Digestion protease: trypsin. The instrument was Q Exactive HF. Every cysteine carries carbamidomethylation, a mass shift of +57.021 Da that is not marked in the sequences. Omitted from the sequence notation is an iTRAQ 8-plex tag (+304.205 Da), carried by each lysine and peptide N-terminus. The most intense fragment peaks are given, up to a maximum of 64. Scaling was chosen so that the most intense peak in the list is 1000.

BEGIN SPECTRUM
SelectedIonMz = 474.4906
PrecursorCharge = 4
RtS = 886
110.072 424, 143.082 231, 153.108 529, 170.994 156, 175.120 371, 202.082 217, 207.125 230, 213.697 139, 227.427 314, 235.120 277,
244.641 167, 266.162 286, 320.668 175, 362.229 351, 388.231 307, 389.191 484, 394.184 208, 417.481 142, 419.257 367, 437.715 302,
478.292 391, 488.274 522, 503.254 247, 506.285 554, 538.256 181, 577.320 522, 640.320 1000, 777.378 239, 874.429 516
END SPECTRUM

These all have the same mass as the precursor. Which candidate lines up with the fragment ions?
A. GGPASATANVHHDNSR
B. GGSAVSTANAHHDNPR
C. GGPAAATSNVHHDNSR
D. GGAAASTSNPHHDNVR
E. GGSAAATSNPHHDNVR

E fits best. Matches among the b and y ions: 3 for A, 5 for B, 3 for C, 12 for D and 14 for E.

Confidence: near certain
Fragment ions:
175.120  y1
388.231  y3
503.254  y4
640.320  y5
320.668  y5^2
777.378  y6
389.191  y6^2
874.429  y7
437.715  y7^2
538.256  y9^2
362.229  b1
419.257  b2
506.285  b3
577.320  b4
488.274  b3-18
478.292  a3
143.082  internal-AA
202.082  internal-SN
207.125  internal-PH-28
235.120  internal-PH
110.072  imm(H)